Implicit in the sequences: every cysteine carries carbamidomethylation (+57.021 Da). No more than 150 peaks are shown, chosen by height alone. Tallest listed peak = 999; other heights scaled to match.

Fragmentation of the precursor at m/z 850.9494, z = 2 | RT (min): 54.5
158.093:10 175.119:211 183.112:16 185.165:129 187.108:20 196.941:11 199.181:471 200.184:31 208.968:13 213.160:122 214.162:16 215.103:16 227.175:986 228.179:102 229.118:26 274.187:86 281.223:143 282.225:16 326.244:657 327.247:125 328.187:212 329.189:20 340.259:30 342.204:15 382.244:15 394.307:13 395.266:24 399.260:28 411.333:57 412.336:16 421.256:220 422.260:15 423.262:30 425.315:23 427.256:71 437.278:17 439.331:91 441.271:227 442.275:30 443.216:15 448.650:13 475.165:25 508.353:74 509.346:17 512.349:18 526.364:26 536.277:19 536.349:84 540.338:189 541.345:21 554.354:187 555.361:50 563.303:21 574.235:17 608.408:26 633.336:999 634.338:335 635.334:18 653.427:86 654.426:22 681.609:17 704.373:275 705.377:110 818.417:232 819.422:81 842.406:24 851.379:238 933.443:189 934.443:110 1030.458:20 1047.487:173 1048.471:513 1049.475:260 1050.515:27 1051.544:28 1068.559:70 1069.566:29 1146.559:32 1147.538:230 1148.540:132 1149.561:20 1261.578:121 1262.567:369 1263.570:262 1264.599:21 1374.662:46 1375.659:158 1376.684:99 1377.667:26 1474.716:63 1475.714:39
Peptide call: ILVLDVN[Deamidated]DNAPDFVR
Confidence: 0.99
Molecular formula: C76H121N19O25; Calculated mass: 1699.8781 Da; Share of listed intensity explained: 84%; Taxon: Homo sapiens; Precursor neutral mass: 1699.884 Da; Order taken from the database: P11-D12
Fragment ions:
mz,ion
175.119,y1
274.187,y2
421.256,y3
633.336,y5
704.373,y6
818.417,y7
933.443,y8
1048.471,y9
1147.538,y10
1262.567,y11
1375.659,y12
1474.716,y13
227.175,b2
326.244,b3
439.331,b4
554.354,b5
653.427,b6
1068.559,b10
158.093,y1-NH3
1030.458,y9-H2O
536.349,b5-H2O
199.181,a2
411.333,a4
526.364,a5
185.165,int(LV-CO)
187.108,int(DV-CO)
213.160,int(LV)
215.103,int(DV)
229.118,int(LD)
328.187,int(VLD)
427.256,int(VLDV)
441.271,int(LVLD)
443.216,int(LDVN[Deamidated])
200.184,a2 iso1
214.162,int(LV) iso1
228.179,b2 iso1
327.247,b3 iso1
329.189,int(VLD) iso1
412.336,a4 iso1
422.260,y3 iso1
442.275,int(LVLD) iso1
555.361,b5 iso1
634.338,y5 iso1
654.426,b6 iso1
705.377,y6 iso1
819.422,y7 iso1
934.443,y8 iso1
1049.475,y9 iso1
1069.566,b10 iso1
1148.540,y10 iso1
1263.570,y11 iso1
1475.714,y13 iso1

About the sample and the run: Origin (species): Homo sapiens. Digestion enzyme: trypsin. These are HCD spectra.